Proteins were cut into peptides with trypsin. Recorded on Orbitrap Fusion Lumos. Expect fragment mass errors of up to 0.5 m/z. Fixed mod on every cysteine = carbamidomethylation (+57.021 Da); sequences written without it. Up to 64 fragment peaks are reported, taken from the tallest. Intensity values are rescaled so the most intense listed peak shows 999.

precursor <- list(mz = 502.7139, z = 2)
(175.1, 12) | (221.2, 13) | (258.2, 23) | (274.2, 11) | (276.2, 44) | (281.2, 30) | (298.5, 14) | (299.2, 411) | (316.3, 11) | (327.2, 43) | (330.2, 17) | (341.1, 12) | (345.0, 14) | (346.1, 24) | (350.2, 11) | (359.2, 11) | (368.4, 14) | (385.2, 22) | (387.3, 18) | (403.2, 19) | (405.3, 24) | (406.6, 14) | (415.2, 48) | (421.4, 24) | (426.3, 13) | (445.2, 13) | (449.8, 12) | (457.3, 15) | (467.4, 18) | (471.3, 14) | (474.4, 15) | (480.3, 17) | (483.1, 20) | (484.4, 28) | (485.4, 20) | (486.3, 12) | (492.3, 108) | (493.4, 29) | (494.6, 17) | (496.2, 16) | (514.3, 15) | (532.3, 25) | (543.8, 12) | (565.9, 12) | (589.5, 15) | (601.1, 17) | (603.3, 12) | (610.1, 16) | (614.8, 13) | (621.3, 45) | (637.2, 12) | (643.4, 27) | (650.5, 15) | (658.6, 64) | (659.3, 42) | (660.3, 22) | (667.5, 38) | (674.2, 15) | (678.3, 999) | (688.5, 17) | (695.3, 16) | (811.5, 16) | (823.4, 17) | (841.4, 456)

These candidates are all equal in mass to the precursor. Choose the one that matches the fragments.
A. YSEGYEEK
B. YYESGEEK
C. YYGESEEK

C. Matches (b and y ions) = 4 for A, 6 for B and 8 for C.

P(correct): 99%
Labelled peaks: 258.2 [y2-H2O] | 276.2 [y2] | 299.2 [a2] | 327.2 [b2] | 405.3 [y3] | 421.4 [y7^2+] | 492.3 [y4] | 493.4 [y4 isotope] | 621.3 [y5] | 678.3 [y6] | 841.4 [y7]